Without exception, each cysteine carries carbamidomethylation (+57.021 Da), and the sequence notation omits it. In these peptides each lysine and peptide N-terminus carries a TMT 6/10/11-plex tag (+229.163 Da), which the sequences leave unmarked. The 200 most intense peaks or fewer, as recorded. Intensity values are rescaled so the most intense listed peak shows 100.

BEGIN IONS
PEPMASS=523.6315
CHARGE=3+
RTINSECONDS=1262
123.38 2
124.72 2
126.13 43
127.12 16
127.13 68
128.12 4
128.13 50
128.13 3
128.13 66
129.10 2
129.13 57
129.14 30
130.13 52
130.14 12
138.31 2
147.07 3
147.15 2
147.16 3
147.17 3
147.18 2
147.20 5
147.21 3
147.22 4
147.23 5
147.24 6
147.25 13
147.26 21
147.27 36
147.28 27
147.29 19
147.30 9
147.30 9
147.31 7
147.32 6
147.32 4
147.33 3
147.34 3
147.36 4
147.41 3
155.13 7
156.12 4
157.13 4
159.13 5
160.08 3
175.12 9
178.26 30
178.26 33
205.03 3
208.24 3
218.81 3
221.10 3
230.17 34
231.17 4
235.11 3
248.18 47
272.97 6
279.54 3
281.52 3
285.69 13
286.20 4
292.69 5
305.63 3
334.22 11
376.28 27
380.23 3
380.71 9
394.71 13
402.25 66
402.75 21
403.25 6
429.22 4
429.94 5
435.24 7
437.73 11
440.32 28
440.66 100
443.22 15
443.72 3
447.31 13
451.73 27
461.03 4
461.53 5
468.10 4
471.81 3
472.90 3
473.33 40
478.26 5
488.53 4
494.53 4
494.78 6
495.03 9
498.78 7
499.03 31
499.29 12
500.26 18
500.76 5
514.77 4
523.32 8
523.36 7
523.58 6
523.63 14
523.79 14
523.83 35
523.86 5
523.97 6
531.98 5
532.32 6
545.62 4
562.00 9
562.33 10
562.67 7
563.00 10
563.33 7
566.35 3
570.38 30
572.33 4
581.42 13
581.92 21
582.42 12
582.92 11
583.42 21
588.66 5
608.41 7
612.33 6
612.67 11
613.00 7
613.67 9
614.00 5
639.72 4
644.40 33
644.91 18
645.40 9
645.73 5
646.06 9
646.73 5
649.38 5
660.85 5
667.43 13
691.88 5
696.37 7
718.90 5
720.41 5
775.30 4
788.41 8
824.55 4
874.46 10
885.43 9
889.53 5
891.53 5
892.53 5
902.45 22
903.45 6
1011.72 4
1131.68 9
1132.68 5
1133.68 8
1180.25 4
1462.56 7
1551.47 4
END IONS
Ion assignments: 126.13: reporter, 127.12: reporter, 127.13: reporter, 128.12: reporter, 128.13: reporter, 128.13: reporter, 128.13: reporter, 129.13: reporter, 129.14: reporter, 130.13: reporter, 130.14: reporter, 230.17: intact tag, 231.17: intact tag isotope, 285.69: y3 2+, 286.20: y3 2+ isotope, 334.22: y4 2+, 376.28: y1, 394.71: b5 2+, 443.22: b6-NH3 2+, 443.72: b6-NH3 2+ isotope, 451.73: b6 2+, 473.33: y2, 500.26: b7 2+, 500.76: b7 2+ isotope, 523.63: parent 3+, 570.38: y3, 667.43: y4, 788.41: b5, 874.46: a6, 885.43: b6-NH3, 902.45: b6, 903.45: b6 isotope
Likeliest peptide: RESGENPPPK
Conf.: 98%
Monoisotopic mass: 1567.8724 Da
Mass error: +0.2 ppm
Share of listed intensity explained: 37%
Bond coverage: 5 of 9
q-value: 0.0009
Neutral mass: 1567.873 Da
Stretches of unproven order: R1-E5

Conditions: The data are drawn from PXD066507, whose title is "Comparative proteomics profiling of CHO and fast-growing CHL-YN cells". Species: Cricetulus griseus. Sample conditions: tmt channels: CHO-K1-IgG cells, CHL-YN-IgG cells, lung tissue (triplicates); fraction: 23. Cleavage enzyme: trypsin. Setup: Orbitrap Fusion Lumos, HCD.